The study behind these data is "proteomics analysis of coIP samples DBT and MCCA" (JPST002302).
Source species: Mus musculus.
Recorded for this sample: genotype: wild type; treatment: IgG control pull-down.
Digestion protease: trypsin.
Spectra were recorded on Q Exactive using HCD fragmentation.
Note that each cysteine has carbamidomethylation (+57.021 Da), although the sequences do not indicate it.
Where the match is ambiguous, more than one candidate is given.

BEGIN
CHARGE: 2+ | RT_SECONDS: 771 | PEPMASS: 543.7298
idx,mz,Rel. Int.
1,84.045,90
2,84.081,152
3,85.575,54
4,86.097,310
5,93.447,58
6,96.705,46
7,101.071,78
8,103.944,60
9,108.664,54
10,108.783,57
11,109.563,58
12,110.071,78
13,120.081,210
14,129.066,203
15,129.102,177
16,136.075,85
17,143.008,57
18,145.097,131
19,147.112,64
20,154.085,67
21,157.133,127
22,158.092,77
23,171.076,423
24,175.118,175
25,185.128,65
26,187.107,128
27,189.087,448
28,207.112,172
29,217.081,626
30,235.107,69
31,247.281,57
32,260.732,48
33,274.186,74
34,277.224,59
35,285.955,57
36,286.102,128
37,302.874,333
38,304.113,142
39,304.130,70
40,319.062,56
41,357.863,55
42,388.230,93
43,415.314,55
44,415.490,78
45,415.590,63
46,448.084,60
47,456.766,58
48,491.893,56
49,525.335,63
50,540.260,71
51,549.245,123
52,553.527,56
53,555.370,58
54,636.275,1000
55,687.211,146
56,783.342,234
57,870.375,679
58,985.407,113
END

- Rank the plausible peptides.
  1. TDSFSCN[+0.9840]VR [98%]

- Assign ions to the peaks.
  120.081 (imm(F)), 158.092 (y1-NH3+), 175.118 (y1+), 189.087 (a2+), 207.112 (internal-SF-CO), 217.081 (b2+), 235.107 (internal-SF), 274.186 (y2+), 286.102 (b3-H2O+), 304.113 (b3+), 549.245 (y4+), 636.275 (y5+), 783.342 (y6+), 870.375 (y7+), 985.407 (y8+)